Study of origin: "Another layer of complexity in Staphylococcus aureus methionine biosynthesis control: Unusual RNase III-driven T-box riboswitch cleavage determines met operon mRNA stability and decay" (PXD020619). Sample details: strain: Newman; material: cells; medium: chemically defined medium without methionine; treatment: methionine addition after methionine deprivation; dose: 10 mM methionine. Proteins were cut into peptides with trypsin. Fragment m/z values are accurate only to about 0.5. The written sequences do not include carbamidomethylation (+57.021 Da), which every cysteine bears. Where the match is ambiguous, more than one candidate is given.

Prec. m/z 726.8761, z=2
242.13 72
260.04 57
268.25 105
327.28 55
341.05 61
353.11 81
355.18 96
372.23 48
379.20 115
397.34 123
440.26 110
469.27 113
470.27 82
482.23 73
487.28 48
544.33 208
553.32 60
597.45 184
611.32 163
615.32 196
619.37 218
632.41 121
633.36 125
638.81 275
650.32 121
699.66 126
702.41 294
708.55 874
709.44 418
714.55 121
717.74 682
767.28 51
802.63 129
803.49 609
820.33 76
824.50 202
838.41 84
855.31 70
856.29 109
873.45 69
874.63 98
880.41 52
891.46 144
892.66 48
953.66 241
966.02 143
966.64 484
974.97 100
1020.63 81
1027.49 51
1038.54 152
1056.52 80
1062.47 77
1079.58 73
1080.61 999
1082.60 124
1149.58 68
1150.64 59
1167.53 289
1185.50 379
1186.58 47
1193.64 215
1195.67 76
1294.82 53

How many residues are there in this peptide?
The peptide has 13 residues.

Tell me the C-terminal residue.
Leucine or isoleucine (L/I)

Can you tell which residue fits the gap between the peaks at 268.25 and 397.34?
The residue mass of glutamate (E) is 129.04, which matches the gap of 129.09.

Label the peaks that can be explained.
268.25  y(2)
397.34  y(3)
544.33  y(4)
615.32  y(5)
702.41  y(6)
803.49  y(7)
966.64  y(8)
1080.61  y(9)
1193.64  y(10)
1294.82  y(11)
260.04  b(3)
487.28  b(5)
650.32  b(6)
838.41  b(8)
1056.52  b(10)
1185.50  b(11)
379.20  y(3)-H2O
1062.47  y(9)-H2O
242.13  b(3)-H2O
355.18  b(4)-H2O
469.27  b(5)-H2O
632.41  b(6)-H2O
633.36  b(6)-NH3
820.33  b(8)-H2O
891.46  b(9)-H2O
1038.54  b(10)-H2O
1167.53  b(11)-H2O
597.45  y(10) 2+ or y(5)-H2O
717.74  precursor-H2O 2+
892.66  b(9)-H2O isotope
1186.58  b(11) isotope

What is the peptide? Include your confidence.
TGTINYTSAFEK(+8)I
Confidence: almost certain, 99%

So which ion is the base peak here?
You are looking at y(9) at m/z 1080.61, which corresponds to the last 9 residues (NYTSAFEKI), charge 1+.

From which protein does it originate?
Uncharacterized protein (NWMN_0755, A0A0H3KBL5), residues 164 to 176.